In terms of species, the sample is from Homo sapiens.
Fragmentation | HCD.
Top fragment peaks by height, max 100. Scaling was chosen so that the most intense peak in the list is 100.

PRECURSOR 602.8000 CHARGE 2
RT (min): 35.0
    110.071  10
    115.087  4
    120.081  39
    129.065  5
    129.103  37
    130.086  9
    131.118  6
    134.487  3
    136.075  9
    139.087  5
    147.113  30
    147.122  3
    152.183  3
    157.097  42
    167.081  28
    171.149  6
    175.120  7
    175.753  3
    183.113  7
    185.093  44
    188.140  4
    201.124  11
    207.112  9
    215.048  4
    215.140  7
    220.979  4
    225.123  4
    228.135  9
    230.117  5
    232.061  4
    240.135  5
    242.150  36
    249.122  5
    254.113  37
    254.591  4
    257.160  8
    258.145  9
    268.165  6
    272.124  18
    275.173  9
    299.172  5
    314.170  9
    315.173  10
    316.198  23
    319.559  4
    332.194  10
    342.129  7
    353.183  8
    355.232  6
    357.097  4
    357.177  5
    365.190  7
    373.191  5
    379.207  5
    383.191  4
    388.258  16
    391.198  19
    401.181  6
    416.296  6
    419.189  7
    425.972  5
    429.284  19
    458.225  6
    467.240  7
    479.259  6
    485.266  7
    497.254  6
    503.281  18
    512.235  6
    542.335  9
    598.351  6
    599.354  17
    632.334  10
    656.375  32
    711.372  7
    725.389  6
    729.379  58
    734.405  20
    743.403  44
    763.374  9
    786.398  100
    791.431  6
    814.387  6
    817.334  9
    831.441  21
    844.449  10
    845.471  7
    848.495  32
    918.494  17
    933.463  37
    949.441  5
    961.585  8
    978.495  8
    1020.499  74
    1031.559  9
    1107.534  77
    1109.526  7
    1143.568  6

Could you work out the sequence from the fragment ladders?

A neutral mass of 1203.585 Da follows from the precursor at m/z 602.8000 with charge 2+.

y-ion ladder, read starting at the C-terminus, from H2O plus a proton (19.018):
y1 147.113: +128.095 = K
y2 275.173: +128.060 = Q
y3 388.258: +113.085 = L/I
y4 503.281: +115.023 = D
y5 632.334: +129.053 = E
y6 729.379: +97.045 = P
y7 786.398: +57.019 = G
y8 933.463: +147.065 = F
y9 1020.499: +87.036 = S
y10 1107.534: +87.035 = S
Delta mass, final y ion to intact peptide (MH+): 97.06 = P

b ions, from the N-terminus, starting at a proton (1.007):
b2 185.093: +184.086 = a mass that would fit P + S
b3 272.124: +87.031 = S
b4 419.189: +147.065 = F
b? 817.334: +398.145 = an unresolved gap
Beyond the last b ion, up to the whole peptide (MH+, less water): 369.25 = an unresolved gap

Calculated mass 1203.577 Da; matched peptide PSSFGPEDLQK. The steps do not tell L from I, so the letters chosen there are not shown by the ladders.

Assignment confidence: 90%
Matched peaks: 120.08 is immonium F, 129.10 is y1-H2O, 130.09 is y1-NH3, 147.11 is y1, 157.10 is a2, 167.08 is b2-H2O, 185.09 is b2, 242.15 is int LQ, 254.11 is b3-H2O, 257.16 is y2-H2O, 258.15 is y2-NH3, 272.12 is b3, 275.17 is y2, 342.13 is int PED, 357.18 is int DLQ, 365.19 is y6^2+, 388.26 is y3, 391.20 is a4, 401.18 is b4-H2O, 419.19 is b4, 458.23 is y8-H2O^2+, 467.24 is y8^2+, 485.27 is y4-H2O, 503.28 is y4, 632.33 is y5, 711.37 is y6-H2O, 729.38 is y6, 786.40 is y7, 817.33 is b8, 933.46 is y8, 1020.50 is y9, 1107.53 is y10